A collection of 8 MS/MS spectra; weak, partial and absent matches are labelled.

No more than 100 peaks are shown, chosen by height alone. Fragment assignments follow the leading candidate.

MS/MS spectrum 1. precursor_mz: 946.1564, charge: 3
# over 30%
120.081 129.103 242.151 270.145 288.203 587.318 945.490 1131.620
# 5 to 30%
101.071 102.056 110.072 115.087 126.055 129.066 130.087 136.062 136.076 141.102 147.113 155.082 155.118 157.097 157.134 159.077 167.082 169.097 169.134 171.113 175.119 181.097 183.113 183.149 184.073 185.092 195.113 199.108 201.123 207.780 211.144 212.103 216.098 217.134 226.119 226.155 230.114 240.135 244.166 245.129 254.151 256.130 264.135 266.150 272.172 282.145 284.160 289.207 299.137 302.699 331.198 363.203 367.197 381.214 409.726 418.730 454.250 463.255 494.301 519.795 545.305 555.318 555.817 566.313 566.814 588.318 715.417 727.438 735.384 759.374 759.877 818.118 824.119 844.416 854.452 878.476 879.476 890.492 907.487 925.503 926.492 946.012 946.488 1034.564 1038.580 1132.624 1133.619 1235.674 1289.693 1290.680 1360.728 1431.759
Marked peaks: 175.119 -> y1 +R; 288.203 -> y2 +L; 587.318 -> y5 +PSD; 715.417 -> y6 +K; 878.476 -> y7 +Y; 1034.564 -> y9 +GV; 1131.620 -> y10 +P; 566.313 -> y10++; 1289.693 -> y12 +GT; 1360.728 -> y13 +A; 1431.759 -> y14 +A; 890.492 -> y27+++; 270.145 -> b3-H3PO4; 367.197 -> b4-H3PO4; 212.103 -> internal-AGT-H2O; 230.114 -> internal-AGT; 254.151 -> internal-PGV; 256.130 -> internal-GTP; 264.135 -> internal-PPS-H2O; 266.150 -> internal-PSV-H2O; 282.145 -> internal-PPS; 284.160 -> internal-PSV; 381.214 -> internal-PPSV; 494.301 -> internal-PPSVL; 555.318 -> internal-PSVLSA; 136.076 -> immonium Y; 289.207 -> y2 iso1; 566.814 -> y10++ iso1; 588.318 -> y5 iso1; 879.476 -> y7 iso1; 1132.624 -> y10 iso1; 1133.619 -> y10 iso2
Candidate: S[Phospho]SIPPSVLSATTAIAAGTPGVYKPSDLR
Confidence in the match: 35%
Other candidates: SS[Phospho]IPPSVLSATTAIAAGTPGVYKPSDLR (prob. 20%); SSIPPSVLS[Phospho]ATTAIAAGTPGVYKPSDLR (prob. 10%); SSIPPS[Phospho]VLSATTAIAAGTPGVYKPSDLR (prob. 10%)
The fragments leave the site open.

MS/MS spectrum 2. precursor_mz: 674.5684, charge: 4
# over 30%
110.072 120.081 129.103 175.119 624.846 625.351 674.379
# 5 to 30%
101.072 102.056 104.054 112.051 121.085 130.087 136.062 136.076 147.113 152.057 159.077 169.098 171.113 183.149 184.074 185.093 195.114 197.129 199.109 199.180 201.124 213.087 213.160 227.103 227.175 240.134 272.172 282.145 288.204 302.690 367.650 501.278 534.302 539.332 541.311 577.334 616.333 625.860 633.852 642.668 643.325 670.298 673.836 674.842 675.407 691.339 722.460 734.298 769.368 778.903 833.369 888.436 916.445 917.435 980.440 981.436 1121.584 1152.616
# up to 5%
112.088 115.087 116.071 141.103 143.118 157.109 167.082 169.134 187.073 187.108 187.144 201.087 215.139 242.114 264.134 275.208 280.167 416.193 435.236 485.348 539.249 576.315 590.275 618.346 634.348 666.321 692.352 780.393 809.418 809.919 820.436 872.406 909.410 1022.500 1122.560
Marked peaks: 147.113 -> y1 +K; 275.208 -> y2 +K; 485.348 -> y4 +PL; 820.436 -> y7 +PAS[Phospho]; 734.298 -> b6; 367.650 -> b6++; 833.369 -> b7 +V; 980.440 -> b8 +F; 539.249 -> b9++ +P; 129.103 -> y1-H2O; 130.087 -> y1-NH3; 722.460 -> y7-H3PO4; 809.418 -> y16-H3PO4++; 670.298 -> b6-CH4SO; 769.368 -> b7-CH4SO; 264.134 -> internal-PPS-H2O; 282.145 -> internal-PPS; 102.056 -> immonium E; 104.054 -> immonium M; 112.088 -> immonium R-NH3; 120.081 -> immonium F; 121.085 -> immonium F iso1; 809.919 -> y16-H3PO4++ iso1; 981.436 -> b8 iso1
Candidate: MM[Oxidation]SRPDVFPPSPESAETPAS[Phospho]PLKK
Confidence in the match: 55%
Other candidates: M[Oxidation]MSRPDVFPPSPESAETPAS[Phospho]PLKK (prob. 30%)
The fragments leave the site open.

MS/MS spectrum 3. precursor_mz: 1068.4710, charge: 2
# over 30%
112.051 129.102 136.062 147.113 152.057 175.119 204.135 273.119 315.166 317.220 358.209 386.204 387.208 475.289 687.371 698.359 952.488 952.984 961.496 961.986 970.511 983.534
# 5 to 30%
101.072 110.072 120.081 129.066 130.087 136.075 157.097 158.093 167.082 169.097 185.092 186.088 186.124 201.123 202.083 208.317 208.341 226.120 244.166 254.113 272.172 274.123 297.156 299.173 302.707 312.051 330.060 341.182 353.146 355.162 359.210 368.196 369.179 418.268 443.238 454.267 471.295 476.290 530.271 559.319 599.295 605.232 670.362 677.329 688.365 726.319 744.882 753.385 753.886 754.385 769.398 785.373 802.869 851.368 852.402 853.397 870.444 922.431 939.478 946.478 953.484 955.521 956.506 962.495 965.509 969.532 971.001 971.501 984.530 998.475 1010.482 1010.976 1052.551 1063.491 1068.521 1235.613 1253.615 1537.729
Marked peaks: 147.113 -> y1 +K; 204.135 -> y2 +G; 317.220 -> y3 +L; 418.268 -> y4 +T; 475.289 -> y5 +G; 687.371 -> y7 +PD; 443.238 -> b4; 530.271 -> b5 +S; 129.102 -> y1-H2O; 130.087 -> y1-NH3; 186.124 -> y2-H2O; 599.295 -> b6-H3PO4; 698.359 -> b7-H3PO4; 769.398 -> b8-H3PO4; 870.444 -> b9-H3PO4; 983.534 -> b10-H3PO4; 1063.491 -> b10-H2O; 476.290 -> y5 iso1; 984.530 -> b10-H3PO4 iso1
Candidate: RNTASS[Phospho]VATLS[Phospho]SNPDGTLGK
Confidence in the match: 65%
Other candidates: RNTASS[Phospho]VATLSS[Phospho]NPDGTLGK (prob. 25%)
The fragments leave the site open.

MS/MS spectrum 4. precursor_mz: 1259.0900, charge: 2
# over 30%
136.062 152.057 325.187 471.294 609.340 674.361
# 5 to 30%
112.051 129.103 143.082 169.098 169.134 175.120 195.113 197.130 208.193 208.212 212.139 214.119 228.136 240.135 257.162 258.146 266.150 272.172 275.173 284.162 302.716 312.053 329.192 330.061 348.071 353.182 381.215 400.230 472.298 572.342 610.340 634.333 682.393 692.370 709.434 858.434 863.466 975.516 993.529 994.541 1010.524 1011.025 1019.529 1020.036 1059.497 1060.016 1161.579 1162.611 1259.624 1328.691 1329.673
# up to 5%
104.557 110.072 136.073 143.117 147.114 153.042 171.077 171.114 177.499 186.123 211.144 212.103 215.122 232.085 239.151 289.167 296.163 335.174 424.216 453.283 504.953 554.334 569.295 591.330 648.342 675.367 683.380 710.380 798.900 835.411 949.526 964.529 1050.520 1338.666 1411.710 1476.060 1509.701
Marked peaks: 147.114 -> y1 +K; 275.173 -> y2 +Q; 471.294 -> y4 +PV; 572.342 -> y5 +T; 863.466 -> y7 +YQ; 1162.611 -> y10 +PTT; 129.103 -> y1-H2O; 257.162 -> y2-H2O; 258.146 -> y2-NH3; 453.283 -> y4-H2O; 554.334 -> y5-H2O; 682.393 -> y6-H2O; 683.380 -> y6-NH3; 1328.691 -> y12-H3PO4; 1509.701 -> y13-H2O; 1019.529 -> y20-H3PO4++; 1060.016 -> y20-NH3++; 171.077 -> b2-H3PO4; 284.162 -> b3-H3PO4; 381.215 -> b4-H3PO4; 266.150 -> internal-PPA; 325.187 -> internal-PVQ; 353.182 -> internal-PPAS; 472.298 -> y4 iso1; 1020.036 -> y20-H3PO4++ iso1
Candidate: TS[Phospho]LPPASAGKTPS[Phospho]PTTYQTPVQK
Confidence in the match: 70%
Other candidates: T[Phospho]SLPPASAGKTPS[Phospho]PTTYQTPVQK (prob. 15%); TS[Phospho]LPPASAGKT[Phospho]PSPTTYQTPVQK (prob. 5%)
The fragments leave the site open.

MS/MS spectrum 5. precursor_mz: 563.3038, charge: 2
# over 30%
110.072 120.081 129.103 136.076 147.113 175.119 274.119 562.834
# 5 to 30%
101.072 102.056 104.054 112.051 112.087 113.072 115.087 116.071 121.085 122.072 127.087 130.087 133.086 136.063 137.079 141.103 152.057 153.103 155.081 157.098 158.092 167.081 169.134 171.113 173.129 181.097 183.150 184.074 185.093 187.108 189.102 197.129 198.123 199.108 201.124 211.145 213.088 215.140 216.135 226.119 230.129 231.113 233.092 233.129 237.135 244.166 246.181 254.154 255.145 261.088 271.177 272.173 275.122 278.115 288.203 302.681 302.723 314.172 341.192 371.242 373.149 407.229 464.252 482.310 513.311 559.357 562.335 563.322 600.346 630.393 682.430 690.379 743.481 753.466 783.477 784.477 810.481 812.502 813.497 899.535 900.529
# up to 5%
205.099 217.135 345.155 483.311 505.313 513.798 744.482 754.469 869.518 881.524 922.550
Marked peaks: 175.119 -> y1 +R; 288.203 -> y2 +L; 559.357 -> y5 +SLA; 630.393 -> y6 +A; 743.481 -> y7 +L; 216.135 -> b2 +KS; 158.092 -> y1-NH3; 271.177 -> y2-NH3; 812.502 -> y8-H3PO4; 899.535 -> y9-H3PO4; 198.123 -> b2-H2O; 199.108 -> b2-NH3; 112.087 -> immonium R-NH3; 744.482 -> y7 iso1
Candidate: KSS[Phospho]LASLALR
Confidence in the match: 99%

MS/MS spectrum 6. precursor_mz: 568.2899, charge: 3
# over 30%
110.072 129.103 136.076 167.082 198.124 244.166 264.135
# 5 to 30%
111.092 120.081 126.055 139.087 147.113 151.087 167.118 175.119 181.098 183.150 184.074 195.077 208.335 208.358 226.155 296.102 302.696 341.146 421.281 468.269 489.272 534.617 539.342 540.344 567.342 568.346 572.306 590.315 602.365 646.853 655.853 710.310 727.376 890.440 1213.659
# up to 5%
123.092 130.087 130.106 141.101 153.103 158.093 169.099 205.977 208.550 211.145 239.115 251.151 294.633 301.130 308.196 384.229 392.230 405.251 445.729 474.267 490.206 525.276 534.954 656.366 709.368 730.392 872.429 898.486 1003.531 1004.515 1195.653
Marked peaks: 147.113 -> y1 +K; 244.166 -> y2 +P; 489.272 -> y5 +SGT; 590.315 -> y6 +T; 727.376 -> y7 +H; 890.440 -> y8 +Y; 445.729 -> y8++; 1003.531 -> y9 +L; 1213.659 -> y11 +PI; 655.853 -> y12++ +P; 296.102 -> b2 +KS[Phospho]; 490.206 -> b4 +PP; 129.103 -> y1-H2O; 130.087 -> y1-NH3; 226.155 -> y2-H2O; 384.229 -> y4-H2O; 572.306 -> y6-H2O; 709.368 -> y7-H2O; 872.429 -> y8-H2O; 1195.653 -> y11-H2O; 646.853 -> y12-H2O++; 198.124 -> b2-H3PO4; 392.230 -> b4-H3PO4; 602.365 -> b6-H3PO4; 308.196 -> internal-PPI; 405.251 -> internal-PPPI; 421.281 -> internal-PPIL; 110.072 -> immonium H; 136.076 -> immonium Y; 130.106 -> y1-H2O iso1
Candidate: KS[Phospho]PPPILYHTSGTPK
Confidence in the match: 99%

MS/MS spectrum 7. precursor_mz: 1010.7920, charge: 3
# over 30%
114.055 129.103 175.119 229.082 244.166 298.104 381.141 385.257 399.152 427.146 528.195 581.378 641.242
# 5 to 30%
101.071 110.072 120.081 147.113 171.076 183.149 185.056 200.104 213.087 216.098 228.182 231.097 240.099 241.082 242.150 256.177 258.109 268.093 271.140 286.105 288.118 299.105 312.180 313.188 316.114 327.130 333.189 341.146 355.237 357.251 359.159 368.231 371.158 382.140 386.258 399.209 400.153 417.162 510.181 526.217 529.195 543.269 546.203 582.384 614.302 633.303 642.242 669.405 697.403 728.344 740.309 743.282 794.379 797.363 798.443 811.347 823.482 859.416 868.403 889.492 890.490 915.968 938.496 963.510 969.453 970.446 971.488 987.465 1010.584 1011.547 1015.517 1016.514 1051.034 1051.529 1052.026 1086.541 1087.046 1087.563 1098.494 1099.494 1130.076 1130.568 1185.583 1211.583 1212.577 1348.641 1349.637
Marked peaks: 175.119 -> y1 +R; 312.180 -> y2 +H; 399.209 -> y3 +S; 543.269 -> y5 +GS; 614.302 -> y6 +A; 728.344 -> y7 +N; 114.055 -> b1 +[Acetyl]-A; 229.082 -> b2 +D; 316.114 -> b3 +S; 417.162 -> b4 +T; 546.203 -> b5 +E; 797.363 -> y8-H3PO4; 868.403 -> y9-H3PO4; 969.453 -> y10-H3PO4; 1098.494 -> y11-H3PO4; 1211.583 -> y12-H3PO4; 1348.641 -> y13-H3PO4; 859.416 -> y16-H3PO4++; 915.968 -> y17-H3PO4++; 1015.517 -> y19-H3PO4++; 1051.034 -> y20-H3PO4++; 1086.541 -> y21-H3PO4++; 298.104 -> b3-H2O; 399.152 -> b4-H2O; 528.195 -> b5-H2O; 743.282 -> b7-H2O; 288.118 -> a3; 200.104 -> internal-AQ; 213.087 -> internal-TE-H2O; 216.098 -> internal-QS; 231.097 -> internal-TE; 240.099 -> internal-EQ-H2O; 242.150 -> internal-QL; 258.109 -> internal-EQ; 271.140 -> internal-AAQ; 313.188 -> internal-AQL; 341.146 -> internal-TEQ-H2O; 355.237 -> internal-QLL; 359.159 -> internal-TEQ; 101.071 -> immonium Q; 110.072 -> immonium H; 299.105 -> b3-H2O iso1; 400.153 -> b4-H2O iso1; 529.195 -> b5-H2O iso1; 1051.529 -> y20-H3PO4++ iso1; 1052.026 -> y20-H3PO4++ iso2; 1087.046 -> y21-H3PO4++ iso1; 1099.494 -> y11-H3PO4 iso1; 1212.577 -> y12-H3PO4 iso1; 1349.637 -> y13-H3PO4 iso1
Candidate: [Acetyl]-ADSTEQSAAAQLLQQHLETAS[Phospho]NAGSSHR
Confidence in the match: 98%

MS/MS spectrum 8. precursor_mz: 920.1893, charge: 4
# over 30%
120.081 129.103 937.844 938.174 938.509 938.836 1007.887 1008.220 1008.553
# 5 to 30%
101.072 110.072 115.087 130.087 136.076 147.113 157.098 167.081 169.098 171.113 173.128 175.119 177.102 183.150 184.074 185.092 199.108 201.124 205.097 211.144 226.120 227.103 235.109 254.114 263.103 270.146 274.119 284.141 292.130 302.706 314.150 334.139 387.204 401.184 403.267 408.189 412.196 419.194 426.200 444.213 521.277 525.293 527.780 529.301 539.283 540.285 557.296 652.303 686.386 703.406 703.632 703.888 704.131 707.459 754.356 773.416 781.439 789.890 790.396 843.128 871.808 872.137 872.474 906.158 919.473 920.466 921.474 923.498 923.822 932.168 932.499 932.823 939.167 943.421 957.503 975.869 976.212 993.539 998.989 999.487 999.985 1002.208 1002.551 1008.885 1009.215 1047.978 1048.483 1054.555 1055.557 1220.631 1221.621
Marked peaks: 147.113 -> y1 +K; 403.267 -> y4 +AGK; 686.386 -> y7 +PAD; 773.416 -> y8 +S; 957.503 -> y10 +PS; 1054.555 -> y11 +P; 527.780 -> y11++; 1047.978 -> y21++; 205.097 -> b2 +GF; 292.130 -> b3 +S; 129.103 -> y1-H2O; 130.087 -> y1-NH3; 1220.631 -> y13-H3PO4; 789.890 -> y17-H3PO4++; 998.989 -> y21-H3PO4++; 274.119 -> b3-H2O; 387.204 -> b4-H2O; 177.102 -> a2; 412.196 -> internal-PWQ; 419.194 -> internal-PSFS; 754.356 -> internal-PWQIND; 101.072 -> immonium Q; 120.081 -> immonium F; 790.396 -> y17-H3PO4++ iso1; 999.487 -> y21-H3PO4++ iso1; 999.985 -> y21-H3PO4++ iso2; 1048.483 -> y21++ iso1; 1055.557 -> y11 iso1
Candidate: GFSLPWQINDGVLGVPSFSPSSSPS[Phospho]PPSSPADAGKK
Confidence in the match: 75%
Other candidates: GFSLPWQINDGVLGVPSFSPSSS[Phospho]PSPPSSPADAGKK (prob. 10%)
The fragments leave the site open.

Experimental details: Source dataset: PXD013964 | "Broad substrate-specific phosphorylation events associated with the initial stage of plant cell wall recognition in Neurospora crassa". The sample originates from Neurospora crassa. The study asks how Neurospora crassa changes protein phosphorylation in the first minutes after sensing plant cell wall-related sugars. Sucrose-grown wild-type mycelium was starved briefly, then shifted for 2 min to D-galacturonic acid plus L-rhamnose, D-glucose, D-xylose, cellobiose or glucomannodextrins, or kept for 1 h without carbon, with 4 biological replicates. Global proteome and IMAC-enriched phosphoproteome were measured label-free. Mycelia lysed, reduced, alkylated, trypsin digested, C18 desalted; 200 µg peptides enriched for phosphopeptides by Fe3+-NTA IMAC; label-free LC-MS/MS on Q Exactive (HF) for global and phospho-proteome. The digestion used trypsin.